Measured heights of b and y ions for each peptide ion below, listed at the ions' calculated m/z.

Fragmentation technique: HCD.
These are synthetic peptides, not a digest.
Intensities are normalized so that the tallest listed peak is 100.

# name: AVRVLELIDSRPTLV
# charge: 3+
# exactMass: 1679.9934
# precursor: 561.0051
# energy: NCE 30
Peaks
(118.086; 20) <y1>
(171.113; 2) <b2>
(231.170; 5) <y2>
(270.187; 1) <b5++>
(327.214; 2) <b3>
(334.708; 5) <b6++>
(391.250; 6) <b7++>
(426.282; 2) <b4>
(429.271; 5) <y4>
(450.761; 1) <y8++>
(539.366; 7) <b5>
(585.372; 4) <y5>
(626.872; 16) <b11++>
(628.366; 2) <y11++>
(668.409; 61) <b6>
(672.404; 36) <y6>
(725.922; 30) <b13++>
(755.951; 2) <y13++>
(781.493; 87) <b7>
(782.464; 65) <b14++>
(787.431; 100) <y7>
(894.577; 3) <b8>
(900.515; 16) <y8>
(1009.604; 7) <b9>
(1013.599; 3) <y9>
$$$$

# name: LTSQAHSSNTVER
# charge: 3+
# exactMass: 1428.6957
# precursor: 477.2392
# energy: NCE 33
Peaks
(175.119; 26) <y1>
(215.139; 24) <b2>
(304.162; 11) <y2>
(403.230; 9) <y3>
(465.225; 50) <y8++>
(500.744; 26) <y9++>
(504.278; 10) <y4>
(564.773; 8) <y10++>
(608.289; 100) <y11++>
(618.321; 11) <y5>
(628.299; 3) <b12++>
(658.813; 86) <y12++>
(705.353; 30) <y6>
(792.385; 77) <y7>
(929.444; 36) <y8>
(1000.481; 24) <y9>
(1128.539; 1) <y10>
$$$$

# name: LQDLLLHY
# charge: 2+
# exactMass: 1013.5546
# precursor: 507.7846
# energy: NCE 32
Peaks
(182.081; 4) <y1>
(242.150; 26) <b2>
(319.140; 100) <y2>
(329.700; 2) <y5++>
(357.177; 18) <b3>
(432.224; 30) <y3>
(451.243; 2) <y7++>
(470.261; 6) <b4>
(545.308; 17) <y4>
(583.345; 3) <b5>
(658.392; 13) <y5>
(773.419; 51) <y6>
(901.478; 11) <y7>
$$$$

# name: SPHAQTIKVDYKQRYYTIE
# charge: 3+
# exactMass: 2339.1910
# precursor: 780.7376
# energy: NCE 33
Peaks
(148.060; 100) <y1>
(185.092; 45) <b2>
(261.145; 57) <y2>
(322.151; 88) <b3>
(362.192; 7) <y3>
(393.188; 35) <b4>
(521.247; 23) <b5>
(539.288; 10) <b10++>
(550.790; 10) <y8++>
(622.294; 22) <b6>
(632.322; 27) <y9++>
(735.378; 34) <b7>
(803.417; 23) <y12++>
(826.947; 9) <b14++>
(844.420; 36) <y6>
(910.483; 14) <y14++>
(972.479; 84) <y7>
(974.512; 24) <y15++>
(990.010; 12) <b16++>
(1010.031; 55) <y16++>
(1040.534; 19) <b17++>
(1077.569; 14) <b10>
(1078.560; 31) <y17++>
(1100.573; 56) <y8>
(1263.637; 57) <y9>
(1378.664; 65) <y10>
(1477.732; 33) <y11>
(1605.827; 15) <y12>
$$$$

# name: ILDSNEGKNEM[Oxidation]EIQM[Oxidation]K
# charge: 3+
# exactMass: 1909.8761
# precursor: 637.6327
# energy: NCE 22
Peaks
(147.113; 1) <y1>
(227.175; 18) <b2>
(294.148; 3) <y2>
(342.202; 5) <b3>
(422.207; 4) <y3>
(527.731; 1) <y8++>
(535.291; 2) <y4>
(620.289; 1) <y10++>
(664.333; 3) <y5>
(741.832; 4) <y12++>
(785.348; 16) <y13++>
(811.369; 8) <y6>
(842.861; 100) <y14++>
(857.436; 1) <b8>
(899.403; 28) <y15++>
(940.411; 1) <y7>
(1054.454; 3) <y8>
$$$$

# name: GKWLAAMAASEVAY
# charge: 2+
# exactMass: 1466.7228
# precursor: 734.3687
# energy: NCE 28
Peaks
(182.081; 100) <y1>
(186.124; 9) <b2>
(253.118; 79) <y2>
(352.187; 8) <y3>
(372.203; 4) <b3>
(450.742; 4) <b9++>
(485.287; 8) <b4>
(494.258; 17) <b10++>
(556.324; 18) <b5>
(558.779; 19) <b11++>
(608.313; 23) <b12++>
(627.361; 18) <b6>
(643.832; 17) <b13++>
(758.402; 26) <b7>
(829.439; 20) <b8>
(900.476; 21) <b9>
(987.508; 22) <b10>
(1116.551; 35) <b11>
(1215.619; 36) <b12>
(1286.656; 12) <b13>
$$$$

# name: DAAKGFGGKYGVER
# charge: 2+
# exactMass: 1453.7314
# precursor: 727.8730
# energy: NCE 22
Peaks
(175.119; 22) <y1>
(187.071; 10) <b2>
(258.108; 14) <b3>
(386.203; 23) <b4>
(443.225; 13) <b5>
(535.275; 21) <y10++>
(590.293; 21) <b6>
(599.322; 57) <y11++>
(623.315; 15) <y5>
(634.841; 45) <y12++>
(670.359; 100) <y13++>
(832.431; 12) <b9>
(865.453; 44) <y8>
(995.495; 8) <b10>
(1012.521; 20) <y9>
(1069.542; 77) <y10>
(1280.627; 10) <b13>
$$$$

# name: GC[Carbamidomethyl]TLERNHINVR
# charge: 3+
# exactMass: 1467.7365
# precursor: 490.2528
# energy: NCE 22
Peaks
(175.119; 2) <y1>
(218.059; 16) <b2>
(319.107; 3) <b3>
(319.690; 4) <y5++>
(388.230; 14) <y3>
(454.762; 9) <y7++>
(484.722; 21) <b8++>
(501.314; 15) <y4>
(519.284; 16) <y8++>
(541.264; 10) <b9++>
(575.826; 29) <y9++>
(598.285; 1) <b10++>
(626.349; 100) <y10++>
(647.820; 2) <b11++>
(831.378; 2) <b7>
$$$$

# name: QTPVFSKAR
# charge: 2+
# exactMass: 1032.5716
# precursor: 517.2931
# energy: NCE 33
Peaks
(175.119; 21) <y1>
(230.114; 10) <b2>
(246.156; 4) <y2>
(304.679; 2) <y5++>
(354.214; 3) <y6++>
(374.251; 3) <y3>
(402.740; 38) <y7++>
(453.264; 3) <y8++>
(461.283; 17) <y4>
(608.352; 46) <y5>
(707.420; 14) <y6>
(804.473; 100) <y7>
(905.520; 2) <y8>
$$$$

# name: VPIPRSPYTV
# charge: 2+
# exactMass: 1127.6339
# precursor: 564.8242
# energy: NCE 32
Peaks
(118.086; 4) <y1>
(197.128; 23) <b2>
(219.134; 10) <y2>
(310.213; 4) <b3>
(410.222; 2) <y7++>
(506.285; 3) <b9++>
(515.290; 8) <y9++>
(722.383; 1) <y6>
(819.436; 100) <y7>
(910.515; 9) <b8>
(932.520; 18) <y8>
(1011.562; 3) <b9>
(1029.573; 14) <y9>
$$$$

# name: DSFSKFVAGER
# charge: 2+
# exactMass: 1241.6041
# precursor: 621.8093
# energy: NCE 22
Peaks
(175.119; 15) <y1>
(203.066; 4) <b2>
(350.135; 7) <b3>
(361.183; 12) <y3>
(403.730; 7) <y7++>
(432.220; 27) <y4>
(437.167; 19) <b4>
(447.246; 21) <y8++>
(520.780; 47) <y9++>
(531.289; 23) <y5>
(564.296; 100) <y10++>
(565.262; 13) <b5>
(678.357; 77) <y6>
(712.330; 11) <b6>
(806.452; 16) <y7>
(811.398; 12) <b7>
(882.436; 5) <b8>
(893.484; 24) <y8>
(1040.552; 3) <y9>
(1068.500; 7) <b10>
$$$$

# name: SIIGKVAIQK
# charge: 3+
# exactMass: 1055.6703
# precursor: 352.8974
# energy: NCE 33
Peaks
(147.113; 69) <y1>
(201.123; 42) <b2>
(230.150; 4) <y4++>
(275.171; 54) <y2>
(335.218; 11) <b7++>
(343.732; 12) <y6++>
(371.229; 3) <b4>
(372.242; 38) <y7++>
(388.255; 45) <y3>
(428.784; 14) <y8++>
(459.293; 83) <y4>
(558.361; 100) <y5>
(669.429; 4) <b7>
(686.456; 16) <y6>
(743.477; 87) <y7>
$$$$